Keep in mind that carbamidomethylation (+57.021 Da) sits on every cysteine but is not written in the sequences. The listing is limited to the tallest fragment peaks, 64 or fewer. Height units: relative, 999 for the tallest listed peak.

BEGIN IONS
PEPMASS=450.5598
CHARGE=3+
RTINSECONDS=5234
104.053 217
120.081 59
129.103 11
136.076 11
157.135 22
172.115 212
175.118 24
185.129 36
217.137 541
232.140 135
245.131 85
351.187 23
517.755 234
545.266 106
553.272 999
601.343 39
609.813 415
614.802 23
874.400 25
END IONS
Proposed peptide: MLAGFERPSEGR
How sure: 99%
Mods: none | Chemical formula: C57H92N18O18S | Mass error: +1.3 ppm | Backbone bonds with an ion: 7 of 11 | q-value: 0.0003 | Measured neutral mass: 1348.658 Da | Order taken from the database: G4-E6, P8-E10
What each peak is: 175.118 [y(1)], 232.140 [y(2)], 545.266 [y(5)], 351.187 [y(6)++], 517.755 [y(9)++], 553.272 [y(10)++], 609.813 [y(11)++], 245.131 [b(2)], 217.137 [a(2)], 157.135 [LA-CO internal], 185.129 [LA internal], 104.053 [imm(M)], 120.081 [imm(F)]

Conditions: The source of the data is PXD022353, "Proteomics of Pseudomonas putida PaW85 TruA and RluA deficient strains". Species of origin: Pseudomonas putida KT2440. Digestion of the proteins employed trypsin. Acquired on LTQ Orbitrap XL.